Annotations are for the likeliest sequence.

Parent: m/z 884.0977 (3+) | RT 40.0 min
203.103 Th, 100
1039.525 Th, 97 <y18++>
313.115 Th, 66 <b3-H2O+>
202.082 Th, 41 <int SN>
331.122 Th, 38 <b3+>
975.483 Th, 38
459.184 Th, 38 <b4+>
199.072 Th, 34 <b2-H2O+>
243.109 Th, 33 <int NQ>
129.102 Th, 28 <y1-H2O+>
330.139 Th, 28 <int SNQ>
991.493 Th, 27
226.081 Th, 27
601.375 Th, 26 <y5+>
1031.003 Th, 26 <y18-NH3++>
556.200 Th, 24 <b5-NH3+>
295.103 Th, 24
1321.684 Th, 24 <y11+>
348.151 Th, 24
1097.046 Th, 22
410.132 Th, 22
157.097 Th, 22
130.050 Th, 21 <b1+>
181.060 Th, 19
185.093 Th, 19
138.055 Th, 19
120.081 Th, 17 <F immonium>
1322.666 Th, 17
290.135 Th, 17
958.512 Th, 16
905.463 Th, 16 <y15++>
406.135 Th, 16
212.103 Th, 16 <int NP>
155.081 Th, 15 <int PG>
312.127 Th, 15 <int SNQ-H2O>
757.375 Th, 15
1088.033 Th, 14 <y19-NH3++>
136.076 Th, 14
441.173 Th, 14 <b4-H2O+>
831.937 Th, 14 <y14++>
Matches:
1. [+42.0106]-SSNQNPGNFANRPHEEVENIARK: 90%
Modified residues: acetylation on the N-terminus
Formula: C110H172N38O39
Error: +2.6 ppm
Matched intensity: 58%
Bond coverage: 8 of 22
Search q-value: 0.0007
Precursor neutral mass: 2649.271 Da
Order taken from the database: S2-N3, P6-N8, A10-R12, P13-E18, N19-K23

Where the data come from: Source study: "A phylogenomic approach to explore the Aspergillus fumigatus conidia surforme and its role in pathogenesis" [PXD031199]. The proteins underwent trypsin digestion. Note that the instrument was Q Exactive HF.